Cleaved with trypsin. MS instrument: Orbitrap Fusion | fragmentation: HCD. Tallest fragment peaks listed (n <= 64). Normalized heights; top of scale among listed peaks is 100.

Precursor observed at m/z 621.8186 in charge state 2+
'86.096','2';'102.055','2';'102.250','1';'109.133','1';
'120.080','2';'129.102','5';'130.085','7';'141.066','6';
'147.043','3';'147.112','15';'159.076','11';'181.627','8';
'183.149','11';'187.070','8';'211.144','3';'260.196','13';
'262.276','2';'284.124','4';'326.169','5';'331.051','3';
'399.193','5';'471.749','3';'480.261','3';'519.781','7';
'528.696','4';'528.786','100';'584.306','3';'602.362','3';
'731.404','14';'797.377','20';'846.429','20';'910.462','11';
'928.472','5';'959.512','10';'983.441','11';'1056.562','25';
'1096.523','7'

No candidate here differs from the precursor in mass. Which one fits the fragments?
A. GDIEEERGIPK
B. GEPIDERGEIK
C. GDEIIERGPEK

Option: B; peptide: GEPIDERGEIK.

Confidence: 99%
Fragment annotation:
  86.096 imm L/I
  102.055 imm E
  129.102 y1-H2O
  130.085 y1-NH3
  147.112 y1
  159.076 a2
  183.149 internal PI-CO
  187.070 b2
  211.144 internal PI
  260.196 y2
  284.124 b3
  326.169 internal PID
  399.193 b7^2+
  471.749 y8-NH3^2+
  480.261 y8^2+
  519.781 y9-H2O^2+
  528.786 y9^2+
  584.306 y10-H2O^2+
  602.362 y5
  731.404 y6
  797.377 b7
  846.429 y7
  959.512 y8
  983.441 b9
  1056.562 y9
  1096.523 b10